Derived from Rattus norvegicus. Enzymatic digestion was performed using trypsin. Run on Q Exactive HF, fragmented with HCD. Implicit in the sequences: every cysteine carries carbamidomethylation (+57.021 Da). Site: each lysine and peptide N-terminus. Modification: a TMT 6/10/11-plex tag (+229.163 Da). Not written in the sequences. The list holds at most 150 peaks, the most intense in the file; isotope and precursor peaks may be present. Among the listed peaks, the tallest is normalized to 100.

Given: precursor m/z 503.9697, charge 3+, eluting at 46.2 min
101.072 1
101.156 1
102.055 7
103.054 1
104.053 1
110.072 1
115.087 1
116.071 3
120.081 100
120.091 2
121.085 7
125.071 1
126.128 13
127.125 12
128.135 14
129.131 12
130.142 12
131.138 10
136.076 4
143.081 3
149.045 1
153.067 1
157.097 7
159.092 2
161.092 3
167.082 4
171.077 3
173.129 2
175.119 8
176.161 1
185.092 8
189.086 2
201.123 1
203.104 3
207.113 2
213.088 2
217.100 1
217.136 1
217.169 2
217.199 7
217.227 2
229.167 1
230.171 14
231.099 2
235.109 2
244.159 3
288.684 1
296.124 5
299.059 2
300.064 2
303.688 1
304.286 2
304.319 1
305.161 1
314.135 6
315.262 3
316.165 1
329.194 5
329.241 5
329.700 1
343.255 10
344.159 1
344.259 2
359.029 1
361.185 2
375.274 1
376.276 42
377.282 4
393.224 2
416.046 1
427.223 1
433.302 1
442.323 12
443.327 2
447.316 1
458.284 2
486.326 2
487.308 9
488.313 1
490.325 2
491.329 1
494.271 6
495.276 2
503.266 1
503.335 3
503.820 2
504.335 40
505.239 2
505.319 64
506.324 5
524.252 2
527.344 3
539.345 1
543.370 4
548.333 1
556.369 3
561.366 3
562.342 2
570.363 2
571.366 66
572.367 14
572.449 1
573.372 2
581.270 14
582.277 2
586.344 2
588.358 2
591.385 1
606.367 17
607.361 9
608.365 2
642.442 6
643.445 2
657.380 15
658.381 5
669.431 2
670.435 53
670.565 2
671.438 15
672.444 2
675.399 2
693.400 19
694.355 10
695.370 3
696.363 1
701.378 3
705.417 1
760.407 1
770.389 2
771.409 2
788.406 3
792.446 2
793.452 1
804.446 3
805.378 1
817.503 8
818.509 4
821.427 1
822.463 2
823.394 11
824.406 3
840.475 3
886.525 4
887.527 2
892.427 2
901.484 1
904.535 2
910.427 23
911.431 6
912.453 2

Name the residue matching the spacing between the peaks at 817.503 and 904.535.
Delta = 87.032; match: serine (S) (residue mass 87.032).

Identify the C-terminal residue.
Lysine, K.

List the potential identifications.
LVEVFSTEK, 99%

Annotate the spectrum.
- y1, 376.276
- y3, 606.367
- y3++, 303.688
- y4, 693.400
- y5, 840.475
- b1, 343.255
- b2, 442.323
- b3, 571.366
- b4, 670.435
- b5, 817.503
- b6, 904.535
- y2-H2O, 487.308
- y2-H2O++, 244.159
- y3-H2O, 588.358
- y5-H2O, 822.463
- b6-H2O, 886.525
- a1, 315.262
- a3, 543.370
- a4, 642.442
- internal-ST-CO, 161.092
- internal-ST-H2O, 171.077
- internal-ST, 189.086
- internal-TE-CO, 203.104
- internal-FS-CO, 207.113
- internal-TE-H2O, 213.088
- internal-TE, 231.099
- internal-FS, 235.109
- immonium E, 102.055
- immonium F, 120.081
- whole tag, 230.171
- tag reporter, 126.128
- tag reporter, 127.125
- tag reporter, 128.135
- tag reporter, 129.131
- tag reporter, 130.142
- tag reporter, 131.138
- immonium F isotope, 121.085
- b1 isotope, 344.259
- y1 isotope, 377.282
- b2 isotope, 443.327
- y2-H2O isotope, 488.313
- b3 isotope, 572.367
- b3 2nd isotope, 573.372
- a4 isotope, 643.445
- b4 isotope, 671.438
- b4 2nd isotope, 672.444
- b5 isotope, 818.509
- b6-H2O isotope, 887.527
Further peaks fit a co-eluting peptide: VEQDSLLTAFR, charge 3, m/z 503.28; its peaks: y1 175.119, y3 393.224, b2 458.284, y4 494.271, b3 586.344, y5 607.361, b6 901.484